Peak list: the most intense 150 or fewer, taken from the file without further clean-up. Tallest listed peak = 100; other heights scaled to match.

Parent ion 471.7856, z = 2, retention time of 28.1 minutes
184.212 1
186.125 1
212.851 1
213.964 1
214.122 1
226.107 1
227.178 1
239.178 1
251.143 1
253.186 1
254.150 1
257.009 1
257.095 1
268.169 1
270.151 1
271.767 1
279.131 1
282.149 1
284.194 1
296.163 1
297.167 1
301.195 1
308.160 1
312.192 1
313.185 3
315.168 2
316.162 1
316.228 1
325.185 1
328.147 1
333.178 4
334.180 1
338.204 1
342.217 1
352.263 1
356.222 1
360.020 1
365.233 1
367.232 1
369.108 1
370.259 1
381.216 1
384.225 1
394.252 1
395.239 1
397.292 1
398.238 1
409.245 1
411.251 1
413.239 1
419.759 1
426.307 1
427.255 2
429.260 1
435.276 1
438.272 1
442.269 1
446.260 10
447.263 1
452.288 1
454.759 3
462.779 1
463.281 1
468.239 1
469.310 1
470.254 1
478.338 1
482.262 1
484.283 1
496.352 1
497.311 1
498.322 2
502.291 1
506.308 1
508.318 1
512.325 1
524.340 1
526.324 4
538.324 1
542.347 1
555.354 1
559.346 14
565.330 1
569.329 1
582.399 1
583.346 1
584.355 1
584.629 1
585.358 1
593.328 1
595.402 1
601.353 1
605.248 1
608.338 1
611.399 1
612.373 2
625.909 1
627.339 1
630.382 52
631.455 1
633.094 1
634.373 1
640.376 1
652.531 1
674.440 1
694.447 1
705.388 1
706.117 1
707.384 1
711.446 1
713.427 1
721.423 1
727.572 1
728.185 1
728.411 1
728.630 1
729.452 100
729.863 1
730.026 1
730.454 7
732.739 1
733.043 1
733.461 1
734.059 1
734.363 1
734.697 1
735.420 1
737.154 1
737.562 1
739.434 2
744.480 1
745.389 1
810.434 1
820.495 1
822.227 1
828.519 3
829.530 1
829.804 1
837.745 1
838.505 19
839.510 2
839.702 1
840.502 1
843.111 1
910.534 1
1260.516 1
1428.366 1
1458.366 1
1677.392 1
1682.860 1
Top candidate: NVVALLEGK
Probability: 0.99
Lower-ranked matches: n/a
PTMs: none
Calculated monoisotopic mass: 941.5546 Da
Explained intensity: 74%
Bond coverage: 7 of 8
Observed mass: 941.557 Da
Stretches of unproven order: G8-K9
Peak identities:
729.45  y7
630.38  y6
559.35  y5
446.26  y4
730.45  y7 M+1
333.18  y3
828.52  y8
313.19  b3
427.26  ALLE internal
739.43  b7
612.37  y6-H2O
315.17  y3-H2O
384.23  b4
413.24  LLEG internal
356.22  y7-H2O^2
711.45  y7-H2O
334.18  y3 M+1
497.31  b5
214.12  b2
469.31  a5
296.16  b3-NH3
447.26  y4 M+1
462.78  prec-H2O^2
365.23  y7^2
721.42  b7-H2O
186.13  a2

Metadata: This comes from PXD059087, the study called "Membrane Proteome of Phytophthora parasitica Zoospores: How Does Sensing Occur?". Source organism: Phytophthora nicotianae. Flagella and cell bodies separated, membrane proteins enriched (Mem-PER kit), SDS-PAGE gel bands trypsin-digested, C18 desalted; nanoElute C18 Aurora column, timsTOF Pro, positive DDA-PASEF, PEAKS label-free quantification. Sample details: material: zoospore cell body membrane fraction; time: zoospore stage; medium: V8 liquid medium, then 2% water agar for 7 days, zoospores released in water; extract: membrane-enriched (Mem-PER), SDS-PAGE gel band in-gel tryptic digest. The protease here was trypsin. The experiment used timsTOF Pro as its mass spectrometer.